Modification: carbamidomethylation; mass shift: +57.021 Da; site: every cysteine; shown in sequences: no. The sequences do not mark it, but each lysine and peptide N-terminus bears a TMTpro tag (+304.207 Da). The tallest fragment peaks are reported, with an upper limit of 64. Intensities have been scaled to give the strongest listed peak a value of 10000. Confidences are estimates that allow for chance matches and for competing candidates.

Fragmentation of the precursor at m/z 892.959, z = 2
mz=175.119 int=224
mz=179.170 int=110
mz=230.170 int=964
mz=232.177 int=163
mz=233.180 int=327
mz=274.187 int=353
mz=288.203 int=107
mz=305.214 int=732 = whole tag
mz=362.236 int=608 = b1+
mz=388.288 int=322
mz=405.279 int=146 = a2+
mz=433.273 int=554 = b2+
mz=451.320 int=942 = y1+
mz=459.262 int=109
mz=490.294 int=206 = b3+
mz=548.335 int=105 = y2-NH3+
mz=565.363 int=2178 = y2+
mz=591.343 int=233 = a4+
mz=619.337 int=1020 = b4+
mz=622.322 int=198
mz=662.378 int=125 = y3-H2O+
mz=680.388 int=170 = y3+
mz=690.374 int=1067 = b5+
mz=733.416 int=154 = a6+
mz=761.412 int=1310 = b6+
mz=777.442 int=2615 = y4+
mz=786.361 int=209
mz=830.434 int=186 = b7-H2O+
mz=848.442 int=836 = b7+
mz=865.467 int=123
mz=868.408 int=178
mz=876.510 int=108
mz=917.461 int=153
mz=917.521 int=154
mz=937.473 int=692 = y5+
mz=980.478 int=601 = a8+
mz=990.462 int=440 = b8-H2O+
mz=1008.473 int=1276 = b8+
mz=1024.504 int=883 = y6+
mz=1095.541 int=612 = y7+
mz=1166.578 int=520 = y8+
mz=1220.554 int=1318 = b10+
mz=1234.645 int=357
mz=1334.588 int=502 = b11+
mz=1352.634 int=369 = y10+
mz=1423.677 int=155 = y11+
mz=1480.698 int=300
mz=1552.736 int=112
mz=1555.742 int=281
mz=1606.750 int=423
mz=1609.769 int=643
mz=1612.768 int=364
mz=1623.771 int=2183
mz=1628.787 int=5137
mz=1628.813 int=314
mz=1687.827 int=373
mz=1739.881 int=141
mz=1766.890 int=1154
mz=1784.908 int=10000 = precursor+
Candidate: GAGEAASCPN(+0.98)NK, 99%
Mods: deamidation on N10 | Molecular formula: C61[13C]14H123N17[15N]4O26S | Calculated monoisotopic mass: 1783.9020 Da | Matched intensity: 66% | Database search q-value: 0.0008 | Source protein: Muscular LMNA-interacting protein isoform X1 (MLIP, A0A9F3QTV9) | Location: 76-87 | Measured neutral mass: 1783.903 Da | Order not shown by the fragments: none

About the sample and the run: This one is from Python bivittatus. Experimental condition: material: heart ventricle tissue; mixed: pooled feeding timepoints (TMT multiplex). Digestion was done with trypsin. Instrument of acquisition: Q Exactive HF-X. Processing: isotope clusters collapsed and converted to charge 1; other peaks left as measured.